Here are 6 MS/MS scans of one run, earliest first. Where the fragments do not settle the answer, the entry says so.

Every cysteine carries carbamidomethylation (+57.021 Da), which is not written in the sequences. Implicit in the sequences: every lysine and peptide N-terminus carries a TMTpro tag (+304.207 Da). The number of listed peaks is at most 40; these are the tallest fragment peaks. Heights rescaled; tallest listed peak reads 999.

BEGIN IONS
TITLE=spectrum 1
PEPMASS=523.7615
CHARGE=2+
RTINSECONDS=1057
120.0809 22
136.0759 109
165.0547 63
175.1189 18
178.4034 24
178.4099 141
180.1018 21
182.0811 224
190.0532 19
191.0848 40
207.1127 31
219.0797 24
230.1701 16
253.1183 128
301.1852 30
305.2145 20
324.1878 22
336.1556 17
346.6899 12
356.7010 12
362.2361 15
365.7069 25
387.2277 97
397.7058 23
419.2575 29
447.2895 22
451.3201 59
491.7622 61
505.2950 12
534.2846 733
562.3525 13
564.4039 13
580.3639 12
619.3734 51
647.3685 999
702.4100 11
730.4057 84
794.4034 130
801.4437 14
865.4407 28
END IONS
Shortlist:
1. GGDLM[Oxidation]AY - 0.99
Modifications: oxidation on M5; Monoisotopic mass: 1045.5075 Da; Explained intensity: 79%; Bond coverage: 6 of 6; Peptide ends: one end was not made by the enzyme
Ions assigned: 136.0759 -> imm Y | 182.0811 -> y1 | 191.0848 -> internal M[Oxidation]A-CO | 219.0797 -> internal M[Oxidation]A | 253.1183 -> y2 | 305.2145 -> tag ion | 336.1556 -> y3-CH4SO | 362.2361 -> b1 | 419.2575 -> b2 | 491.7622 -> prec-CH4SO²⁺ | 534.2846 -> b3 | 619.3734 -> a4 | 647.3685 -> b4 | 730.4057 -> b5-CH4SO | 794.4034 -> b5 | 801.4437 -> b6-CH4SO | 865.4407 -> b6

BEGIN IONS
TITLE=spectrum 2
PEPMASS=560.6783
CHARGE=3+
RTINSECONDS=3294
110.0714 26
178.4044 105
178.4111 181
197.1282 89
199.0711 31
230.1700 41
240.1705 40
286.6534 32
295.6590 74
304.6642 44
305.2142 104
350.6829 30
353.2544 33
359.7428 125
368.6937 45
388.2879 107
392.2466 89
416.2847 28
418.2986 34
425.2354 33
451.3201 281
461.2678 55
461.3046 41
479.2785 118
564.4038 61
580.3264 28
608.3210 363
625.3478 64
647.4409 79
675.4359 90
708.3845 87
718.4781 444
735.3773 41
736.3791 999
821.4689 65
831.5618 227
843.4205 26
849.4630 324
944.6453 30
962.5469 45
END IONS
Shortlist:
1. SSEQILAT[Dehydrated]LK - 0.90
Modifications: dehydration on T8; Monoisotopic mass: 1679.0115 Da; Explained intensity: 77%; Bond coverage: 9 of 9
Ions assigned: 197.1282 -> internal T[Dehydrated]L | 305.2142 -> tag ion | 359.7428 -> y4²⁺ | 392.2466 -> b1 | 416.2847 -> y5²⁺ | 451.3201 -> y1 | 461.2678 -> b2-H2O | 479.2785 -> b2 | 564.4038 -> y2 | 580.3264 -> a3 | 608.3210 -> b3 | 647.4409 -> y3 | 708.3845 -> a4 | 718.4781 -> y4 | 736.3791 -> b4 | 821.4689 -> a5 | 831.5618 -> y5 | 849.4630 -> b5 | 944.6453 -> y6 | 962.5469 -> b6

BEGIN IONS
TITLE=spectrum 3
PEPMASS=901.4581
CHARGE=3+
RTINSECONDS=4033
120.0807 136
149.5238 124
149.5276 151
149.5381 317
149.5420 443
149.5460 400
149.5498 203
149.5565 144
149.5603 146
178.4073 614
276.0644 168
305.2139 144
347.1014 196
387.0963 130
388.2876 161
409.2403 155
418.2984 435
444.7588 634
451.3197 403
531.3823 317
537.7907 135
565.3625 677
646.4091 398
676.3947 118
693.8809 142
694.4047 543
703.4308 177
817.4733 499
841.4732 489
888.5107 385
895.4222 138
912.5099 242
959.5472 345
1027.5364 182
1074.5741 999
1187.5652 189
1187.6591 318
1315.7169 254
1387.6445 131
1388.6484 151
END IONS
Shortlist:
1. ILDGNAADLQAECDAFENK - 0.99
Modifications: only the fixed ones; Monoisotopic mass: 2701.3514 Da; Explained intensity: 66%; Bond coverage: 17 of 18; Peptide ends: one end was not made by the enzyme
Ions assigned: 120.0807 -> imm F | 276.0644 -> internal CD | 305.2139 -> tag ion | 347.1014 -> internal CDA | 418.2984 -> b1 | 451.3197 -> y1 | 531.3823 -> b2 | 565.3625 -> y2 | 646.4091 -> b3 | 676.3947 -> y3-H2O | 694.4047 -> y3 | 703.4308 -> b4 | 817.4733 -> b5 | 841.4732 -> y4 | 888.5107 -> b6 | 912.5099 -> y5 | 959.5472 -> b7 | 1027.5364 -> y6 | 1074.5741 -> b8 | 1187.5652 -> y7 | 1187.6591 -> b9 | 1315.7169 -> b10 | 1387.6445 -> y9 | 1388.6484 -> y9 isotope

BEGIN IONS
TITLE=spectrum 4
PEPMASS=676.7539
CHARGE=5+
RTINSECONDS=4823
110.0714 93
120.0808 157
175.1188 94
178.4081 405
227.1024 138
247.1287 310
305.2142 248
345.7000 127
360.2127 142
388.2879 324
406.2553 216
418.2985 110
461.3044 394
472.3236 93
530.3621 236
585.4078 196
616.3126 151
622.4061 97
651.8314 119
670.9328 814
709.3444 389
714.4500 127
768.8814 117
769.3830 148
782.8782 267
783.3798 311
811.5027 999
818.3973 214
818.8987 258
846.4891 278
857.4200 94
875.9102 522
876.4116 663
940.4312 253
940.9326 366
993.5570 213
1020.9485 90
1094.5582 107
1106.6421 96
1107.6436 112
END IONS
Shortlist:
1. AWVW[Dioxidation]NTHADFADECPKPELLAIR - 0.45
2. AW[Dioxidation]VWNTHADFADECPKPELLAIR - 0.45
Ions assigned (best match): 110.0714 -> imm H | 120.0808 -> imm F | 175.1188 -> y1 | 227.1024 -> internal PE | 305.2142 -> tag ion | 406.2553 -> y7²⁺ | 472.3236 -> y4 | 530.3621 -> internal PK | 585.4078 -> y5 | 616.3126 -> b7²⁺ | 622.4061 -> y8²⁺ | 651.8314 -> b8²⁺ | 670.9328 -> y9²⁺ | 709.3444 -> b9²⁺ | 714.4500 -> y6 | 782.8782 -> b10²⁺ | 783.3798 -> b10²⁺ isotope | 811.5027 -> y7 | 818.3973 -> b11²⁺ | 818.8987 -> b11²⁺ isotope | 875.9102 -> b12²⁺ | 876.4116 -> b12²⁺ isotope | 940.4312 -> b13²⁺ | 940.9326 -> b13²⁺ isotope | 1094.5582 -> b6

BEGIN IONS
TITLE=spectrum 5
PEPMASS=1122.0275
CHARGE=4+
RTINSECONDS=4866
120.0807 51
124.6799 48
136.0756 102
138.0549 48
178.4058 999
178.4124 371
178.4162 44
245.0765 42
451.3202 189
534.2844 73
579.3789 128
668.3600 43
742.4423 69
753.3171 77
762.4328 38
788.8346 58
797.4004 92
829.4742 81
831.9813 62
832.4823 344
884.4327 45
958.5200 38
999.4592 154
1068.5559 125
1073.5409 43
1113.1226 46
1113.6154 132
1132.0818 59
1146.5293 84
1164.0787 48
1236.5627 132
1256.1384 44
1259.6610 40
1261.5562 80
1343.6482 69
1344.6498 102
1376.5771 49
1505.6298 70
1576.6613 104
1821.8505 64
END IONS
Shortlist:
1. TFDESDFDDEAYYAALGTRPPINM[Oxidation]EELDESYQK via the M+1 peak - 0.95
Modifications: oxidation on M24; Monoisotopic mass: 4483.0823 Da; Explained intensity: 38%; Bond coverage: 18 of 32
Ions assigned: 120.0807 -> imm F | 136.0756 -> imm Y | 451.3202 -> y1 | 579.3789 -> y2 | 668.3600 -> b3 | 742.4423 -> y3 | 797.4004 -> b4 | 829.4742 -> y4 | 884.4327 -> b5 | 958.5200 -> y5 | 999.4592 -> b6 | 1073.5409 -> y6 | 1132.0818 -> y17-CH4SO²⁺ | 1146.5293 -> b7 | 1164.0787 -> y17²⁺ | 1236.5627 -> b19²⁺ | 1256.1384 -> y19²⁺ | 1261.5562 -> b8 | 1376.5771 -> b9 | 1505.6298 -> b10 | 1576.6613 -> b11

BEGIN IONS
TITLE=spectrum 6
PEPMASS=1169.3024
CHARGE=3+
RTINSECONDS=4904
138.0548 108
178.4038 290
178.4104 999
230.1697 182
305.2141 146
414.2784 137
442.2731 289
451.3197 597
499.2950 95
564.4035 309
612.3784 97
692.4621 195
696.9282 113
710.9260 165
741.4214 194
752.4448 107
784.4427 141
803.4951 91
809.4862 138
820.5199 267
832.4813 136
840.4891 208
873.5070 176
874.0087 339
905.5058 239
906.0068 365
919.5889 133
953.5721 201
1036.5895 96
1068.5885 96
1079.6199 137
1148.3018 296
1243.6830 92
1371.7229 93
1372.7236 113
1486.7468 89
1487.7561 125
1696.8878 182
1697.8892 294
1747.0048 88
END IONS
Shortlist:
1. KGFEVIYM[Oxidation]SEPIDEYCVQQLK via the M+1 peak - 0.90
Modifications: oxidation on M8; Monoisotopic mass: 3503.8502 Da; Explained intensity: 34%; Bond coverage: 9 of 20
Ions assigned: 305.2141 -> tag ion | 451.3197 -> y1 | 564.4035 -> y2 | 692.4621 -> y3 | 803.4951 -> y4-NH3 | 820.5199 -> y4 | 919.5889 -> y5 | 1079.6199 -> y6 | 1371.7229 -> y8 | 1372.7236 -> y8 isotope | 1486.7468 -> y9 | 1487.7561 -> y9 isotope | 1696.8878 -> y11 | 1697.8892 -> y11 isotope

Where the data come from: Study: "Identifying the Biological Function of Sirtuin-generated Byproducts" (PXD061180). Taxon: Homo sapiens. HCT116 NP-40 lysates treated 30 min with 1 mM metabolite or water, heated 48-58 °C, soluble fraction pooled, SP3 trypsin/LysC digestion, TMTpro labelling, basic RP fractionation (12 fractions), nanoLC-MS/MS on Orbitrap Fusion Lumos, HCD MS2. Sample conditions: strain: HCT116; material: cell lysate; extract: soluble fraction after 48-58 °C heat gradient; multiplexed treatments: water control, O-acetyl-ADP-ribose, ADP-ribose, nicotinamide, NAD, AMP (1 mM each). The enzyme used for digestion was trypsin. Mass spectrometer Orbitrap Fusion Lumos, fragmentation HCD.